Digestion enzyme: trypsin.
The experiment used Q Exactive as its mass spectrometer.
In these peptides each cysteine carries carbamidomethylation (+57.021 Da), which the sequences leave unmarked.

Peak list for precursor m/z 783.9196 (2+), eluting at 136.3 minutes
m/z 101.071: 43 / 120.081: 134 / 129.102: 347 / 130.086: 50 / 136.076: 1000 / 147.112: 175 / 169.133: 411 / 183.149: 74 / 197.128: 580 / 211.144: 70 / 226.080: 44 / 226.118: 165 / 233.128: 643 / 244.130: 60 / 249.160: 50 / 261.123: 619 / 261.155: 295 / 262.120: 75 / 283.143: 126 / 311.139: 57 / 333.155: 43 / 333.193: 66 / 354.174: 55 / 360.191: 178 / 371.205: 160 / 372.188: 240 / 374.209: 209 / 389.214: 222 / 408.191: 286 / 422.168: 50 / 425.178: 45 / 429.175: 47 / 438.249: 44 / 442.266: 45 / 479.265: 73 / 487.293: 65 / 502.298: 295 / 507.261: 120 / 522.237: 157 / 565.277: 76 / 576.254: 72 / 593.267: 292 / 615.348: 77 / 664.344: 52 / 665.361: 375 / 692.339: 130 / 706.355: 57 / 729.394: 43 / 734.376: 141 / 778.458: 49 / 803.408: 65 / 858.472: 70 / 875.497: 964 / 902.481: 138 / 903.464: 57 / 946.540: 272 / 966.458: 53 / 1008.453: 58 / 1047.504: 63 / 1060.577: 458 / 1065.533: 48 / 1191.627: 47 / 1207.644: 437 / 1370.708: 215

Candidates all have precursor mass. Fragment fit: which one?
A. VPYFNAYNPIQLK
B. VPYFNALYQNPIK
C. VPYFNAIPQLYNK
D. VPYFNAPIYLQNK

D fits best. Tally of matched b and y ions: 12 for A, 12 for B, 15 for C and 17 for D.

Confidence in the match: 0.99
Fragment ions: y1 at 147.11, y2 at 261.16, y3 at 389.21, y4 at 502.30, y5 at 665.36, y7 at 875.50, y7^2 at 438.25, y8 at 946.54, y9 at 1060.58, y10 at 1207.64, y11 at 1370.71, b2 at 197.13, b3 at 360.19, b4 at 507.26, b6 at 692.34, b8 at 902.48, b9 at 1065.53, y1-18 at 129.10, y1-17 at 130.09, y2-17 at 244.13, y3-18 at 371.21, y3-17 at 372.19, y7-17 at 858.47, a2 at 169.13, a4 at 479.27, a6 at 664.34, internal PI-28 at 183.15, internal PI at 211.14, internal PY-28 at 233.13, internal PY at 261.12, internal FN at 262.12, internal YF-28 at 283.14, internal YF at 311.14, internal FNA at 333.16, internal PIY at 374.21, internal PYF at 408.19, internal PIYL at 487.29, internal PYFN at 522.24, internal PYFNA at 593.27, internal PIYLQ at 615.35, internal PIYLQN at 729.39, imm(Q) at 101.07, imm(F) at 120.08, imm(Y) at 136.08